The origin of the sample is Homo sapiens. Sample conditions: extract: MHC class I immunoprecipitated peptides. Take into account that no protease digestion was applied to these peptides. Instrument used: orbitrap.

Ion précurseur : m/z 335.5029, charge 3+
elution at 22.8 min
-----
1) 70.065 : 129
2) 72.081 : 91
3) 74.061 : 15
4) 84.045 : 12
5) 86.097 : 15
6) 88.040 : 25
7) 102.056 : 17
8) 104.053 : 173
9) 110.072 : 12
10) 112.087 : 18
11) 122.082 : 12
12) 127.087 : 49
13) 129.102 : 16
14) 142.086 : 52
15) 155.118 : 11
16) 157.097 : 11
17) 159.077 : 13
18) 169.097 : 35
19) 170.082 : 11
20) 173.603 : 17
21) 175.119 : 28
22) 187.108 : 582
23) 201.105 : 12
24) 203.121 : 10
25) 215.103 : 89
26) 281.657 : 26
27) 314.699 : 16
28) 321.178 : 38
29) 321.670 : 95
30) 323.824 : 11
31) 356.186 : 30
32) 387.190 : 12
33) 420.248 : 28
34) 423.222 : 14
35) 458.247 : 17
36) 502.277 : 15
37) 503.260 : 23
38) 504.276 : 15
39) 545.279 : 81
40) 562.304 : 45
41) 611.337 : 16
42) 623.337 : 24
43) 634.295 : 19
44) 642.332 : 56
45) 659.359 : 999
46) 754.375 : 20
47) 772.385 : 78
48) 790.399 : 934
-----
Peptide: DVMPSGRSR
Match confidence: high, 99%
Monoisotopic mass: 1003.4869 Da
Matched intensity: 86%
Cleavages seen: 4 of 8
From protein: Pumilio homolog 1 (PUM1, Q14671)
Protein's organism: Homo sapiens
Neutral mass: 1003.487 Da
Stretches of unproven order: D1-V2, S5-S8
Marked peaks:
70.065  imm P
72.081  imm V
88.040  a1
104.053  imm M
112.087  imm R-17
175.119  y1
187.108  a2
215.103  b2
281.657  y5^2+
321.178  y6-18^2+
321.670  y6-17^2+
387.190  y7-17^2+
458.247  y4-17
545.279  y5-17
562.304  y5
642.332  y6-17
659.359  y6
772.385  y7-18
790.399  y7